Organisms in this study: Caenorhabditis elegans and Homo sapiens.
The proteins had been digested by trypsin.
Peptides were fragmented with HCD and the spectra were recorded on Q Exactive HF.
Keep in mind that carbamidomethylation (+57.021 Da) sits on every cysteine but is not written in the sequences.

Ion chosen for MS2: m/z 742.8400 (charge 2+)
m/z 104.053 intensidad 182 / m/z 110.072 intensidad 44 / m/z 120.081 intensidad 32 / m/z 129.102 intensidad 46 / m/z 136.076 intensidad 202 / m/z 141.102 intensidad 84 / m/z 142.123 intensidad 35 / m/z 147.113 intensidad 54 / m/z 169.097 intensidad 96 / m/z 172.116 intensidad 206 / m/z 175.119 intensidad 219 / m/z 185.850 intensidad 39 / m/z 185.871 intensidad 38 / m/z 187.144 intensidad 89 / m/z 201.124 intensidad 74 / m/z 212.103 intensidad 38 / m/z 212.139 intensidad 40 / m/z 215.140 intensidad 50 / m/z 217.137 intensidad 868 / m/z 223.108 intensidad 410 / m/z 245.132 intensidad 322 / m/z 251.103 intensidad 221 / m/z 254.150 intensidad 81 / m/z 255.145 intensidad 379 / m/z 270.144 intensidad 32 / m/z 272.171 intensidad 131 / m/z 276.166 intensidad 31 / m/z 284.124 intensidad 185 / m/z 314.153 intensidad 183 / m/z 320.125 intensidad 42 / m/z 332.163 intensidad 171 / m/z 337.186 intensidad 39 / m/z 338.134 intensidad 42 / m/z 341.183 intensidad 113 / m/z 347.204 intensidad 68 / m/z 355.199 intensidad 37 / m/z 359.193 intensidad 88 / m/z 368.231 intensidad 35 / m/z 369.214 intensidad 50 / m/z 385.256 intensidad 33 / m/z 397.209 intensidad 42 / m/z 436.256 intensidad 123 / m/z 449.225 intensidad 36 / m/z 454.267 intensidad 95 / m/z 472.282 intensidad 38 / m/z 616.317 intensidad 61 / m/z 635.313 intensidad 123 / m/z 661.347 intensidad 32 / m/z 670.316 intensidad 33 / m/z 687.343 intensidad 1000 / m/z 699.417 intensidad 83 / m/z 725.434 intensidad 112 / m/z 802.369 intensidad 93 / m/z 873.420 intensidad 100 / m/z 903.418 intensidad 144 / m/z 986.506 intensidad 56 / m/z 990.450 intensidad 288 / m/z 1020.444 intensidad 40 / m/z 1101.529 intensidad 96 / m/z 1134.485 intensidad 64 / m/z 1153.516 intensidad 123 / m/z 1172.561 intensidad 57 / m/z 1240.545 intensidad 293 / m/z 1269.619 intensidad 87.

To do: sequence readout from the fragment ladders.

Precursor at m/z 742.8400 and 2+, hence neutral mass 1483.665 Da.

The y series is read from the C-terminus and starts from water plus a proton (19.018):
y1 175.119: +156.101 = R
y2 276.166: +101.047 = T
y3 347.204: +71.038 = A
y 687.343: +340.139 = residues not identified by this step
y 802.369: +115.026 = D
y 903.418: +101.049 = T
y 990.450: +87.032 = S
y 1153.516: +163.066 = Y
y 1240.545: +87.029 = S
From the final y ion to the whole peptide (MH+): 244.13 = possibly F + P, or L/I + M (order not shown)

From a start of one proton (1.007), the b ions read from the N-terminal end:
b2 245.132: +244.125 = possibly F + P, or L/I + M (order not shown)
b3 332.163: +87.031 = S

Putting the steps together: (244.125 Da)SYSTD(340.139 Da)ATR. This is not a full sequence.

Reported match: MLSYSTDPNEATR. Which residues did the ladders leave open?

ML weighs 244.125, for the gap of 244.125.
PNE weighs 340.138, for the gap of 340.139.
Its calculated mass is 1483.661 Da, and the precursor gives 1483.665.

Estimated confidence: very strong, 99%
What each peak is: 104.053: imm. M, 136.076: imm. Y, 175.119: y1, 201.124: int LS, 212.103: int PN, 217.137: a2, 223.108: int SY-CO, 245.132: b2, 251.103: int SY, 276.166: y2, 314.153: b3-H2O, 320.125: int SYS-H2O, 332.163: b3, 338.134: int SYS, 347.204: y3, 670.316: y6-NH3, 687.343: y6, 802.369: y7, 903.418: y8, 990.450: y9, 1153.516: y10, 1240.545: y11